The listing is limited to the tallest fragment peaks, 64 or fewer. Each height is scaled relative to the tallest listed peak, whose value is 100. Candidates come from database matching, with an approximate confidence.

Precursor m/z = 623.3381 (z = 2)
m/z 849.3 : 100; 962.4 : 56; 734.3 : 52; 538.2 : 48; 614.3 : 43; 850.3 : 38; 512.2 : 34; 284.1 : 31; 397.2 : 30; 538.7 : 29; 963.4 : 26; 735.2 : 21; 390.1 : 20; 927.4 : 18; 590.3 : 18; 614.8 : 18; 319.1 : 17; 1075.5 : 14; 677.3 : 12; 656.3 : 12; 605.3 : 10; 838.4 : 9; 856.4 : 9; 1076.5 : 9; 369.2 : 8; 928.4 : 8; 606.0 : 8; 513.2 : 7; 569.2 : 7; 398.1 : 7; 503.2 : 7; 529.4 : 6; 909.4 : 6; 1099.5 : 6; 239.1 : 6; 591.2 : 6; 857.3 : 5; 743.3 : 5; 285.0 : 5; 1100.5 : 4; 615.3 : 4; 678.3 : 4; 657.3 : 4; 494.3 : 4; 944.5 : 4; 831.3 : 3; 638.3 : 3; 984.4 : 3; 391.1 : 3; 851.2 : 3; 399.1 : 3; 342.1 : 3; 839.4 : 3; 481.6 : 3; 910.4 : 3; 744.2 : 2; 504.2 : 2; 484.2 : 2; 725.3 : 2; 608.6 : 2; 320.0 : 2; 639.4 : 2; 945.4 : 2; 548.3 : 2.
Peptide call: GILLDGSSIAGDK (confidence 99%)
Modified residues: none | Formula: C53H92N14O20 | Calculated mass: 1244.6612 Da | Bonds covered: 11 of 12 | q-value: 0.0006 | Precursor neutral mass: 1244.662 Da | Order taken from the database: G1-I2
Peaks accounted for:
y9: 849.3
y10: 962.4
y8: 734.3
y11(2+): 538.2
precursor-H2O(2+): 614.3
y9 isotope: 850.3
b5: 512.2
b3: 284.1
b4: 397.2
y10 isotope: 963.4
y8 isotope: 735.2
y4: 390.1
b10: 927.4
y6: 590.3
y3: 319.1
y11: 1075.5
y7: 677.3
b7: 656.3
b9-H2O: 838.4
b9: 856.4
y11 isotope: 1076.5
a4: 369.2
b10 isotope: 928.4
b5 isotope: 513.2
b6: 569.2
b4 isotope: 398.1
y5: 503.2
b10-H2O: 909.4
b12: 1099.5
y6 isotope: 591.2
b9 isotope: 857.3
b8: 743.3
b12 isotope: 1100.5
y7 isotope: 678.3
b7 isotope: 657.3
b5-H2O: 494.3
y10-H2O: 944.5
y9-H2O: 831.3
b7-H2O: 638.3
b11: 984.4
y4 isotope: 391.1
b9-H2O isotope: 839.4
b10-H2O isotope: 910.4
b8 isotope: 744.2
y5 isotope: 504.2
a5: 484.2
b8-H2O: 725.3

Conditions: Recorded for this sample: organism: Homo sapiens; material: blood serum; extract: polymeric IgA1 fraction. Protease for the digest: trypsin. Run on LTQ Orbitrap Velos. Fragment tolerance: 0.5 m/z.